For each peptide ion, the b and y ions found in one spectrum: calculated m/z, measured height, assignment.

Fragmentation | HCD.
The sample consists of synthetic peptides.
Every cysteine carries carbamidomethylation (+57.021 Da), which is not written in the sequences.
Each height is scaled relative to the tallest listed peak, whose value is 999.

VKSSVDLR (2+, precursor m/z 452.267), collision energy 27
175.119 60 y1
228.171 168 b2
288.203 378 y2
315.203 15 b3
402.732 277 y7++
403.230 119 y3
502.298 26 y4
589.330 118 y5
616.330 77 b6
676.362 999 y6
804.457 22 y7

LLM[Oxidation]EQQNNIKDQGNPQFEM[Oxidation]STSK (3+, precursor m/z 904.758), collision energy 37
147.113 135 y1
227.175 603 b2
234.145 380 y2
335.193 235 y3
374.211 307 b3
422.225 452 y4
503.253 127 b4
535.745 451 y9++
569.260 401 y5
698.303 342 y6
806.867 67 y14++
845.371 575 y7
873.413 92 b7
973.430 194 y8
987.456 96 b8
1070.482 999 y9
1072.507 228 b18++
1100.541 92 b9
1241.547 147 y11
1369.605 62 y12
1484.632 103 y13

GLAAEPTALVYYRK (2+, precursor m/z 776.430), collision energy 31
147.113 25 y1
171.113 145 b2
242.150 310 b3
303.214 11 y2
313.187 157 b4
442.230 66 b5
466.277 25 y3
555.819 274 y9++
620.340 36 y10++
629.341 132 y4
640.330 12 b7
655.859 37 y11++
691.377 46 y12++
728.409 94 y5
824.451 13 b9
841.493 87 y6
912.530 63 y7
923.520 12 b10
1013.578 61 y8
1110.631 999 y9
1239.673 150 y10
1310.710 75 y11
1381.747 34 y12

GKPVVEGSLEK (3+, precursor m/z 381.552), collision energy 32
147.113 561 y1
186.124 501 b2
238.639 48 y4++
276.155 616 y2
283.176 90 b3
382.245 999 b4
389.239 307 y3
476.271 225 y4
481.313 225 b5
533.293 859 y5
662.336 624 y6
761.404 54 y7
860.472 36 y8

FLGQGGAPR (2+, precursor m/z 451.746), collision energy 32
175.119 33 y1
229.130 2 y5++
261.160 137 b2
272.172 62 y2
293.159 10 y6++
318.181 25 b3
321.670 2 y7++
343.209 13 y3
378.212 7 y8++
400.230 57 y4
446.240 3 b4
457.252 356 y5
585.310 94 y6
642.332 999 y7
755.416 99 y8

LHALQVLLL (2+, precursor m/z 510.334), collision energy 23
132.102 121 y1
245.186 364 y2
251.150 7 b2
282.169 7 b5++
322.187 10 b3
331.703 86 b6++
358.270 23 y3
388.245 478 b7++
435.271 15 b4
444.787 176 b8++
457.338 8 y4
563.330 70 b5
585.397 3 y5
662.398 502 b6
775.482 999 b7
888.567 265 b8

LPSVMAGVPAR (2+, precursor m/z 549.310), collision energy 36
175.119 116 y1
211.144 179 b2
246.156 8 y2
298.176 151 b3
343.209 211 y3
351.192 10 y7++
397.245 46 b4
442.277 49 y4
492.768 122 y10++
499.299 495 y5
528.285 8 b5
570.336 716 y6
701.376 999 y7
800.445 378 y8
887.477 861 y9
984.530 174 y10

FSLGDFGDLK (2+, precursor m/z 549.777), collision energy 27
147.113 82 y1
235.108 488 b2
260.197 222 y2
405.213 33 b4
432.245 82 y4
432.727 202 y8++
476.243 29 y9++
579.314 180 y5
694.341 151 y6
751.362 947 y7
864.446 999 y8
951.478 506 y9

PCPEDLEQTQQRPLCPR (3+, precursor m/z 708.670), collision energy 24
175.119 12 y1
258.091 383 b2
484.186 4 b4
527.782 9 y8++
578.306 3 y9++
599.213 17 b5
642.336 20 y10++
642.339 20 y5
706.857 21 y11++
763.399 60 y12++
820.912 32 y13++
841.340 3 b7
885.434 10 y14++
933.960 999 y15++
1013.975 23 y16++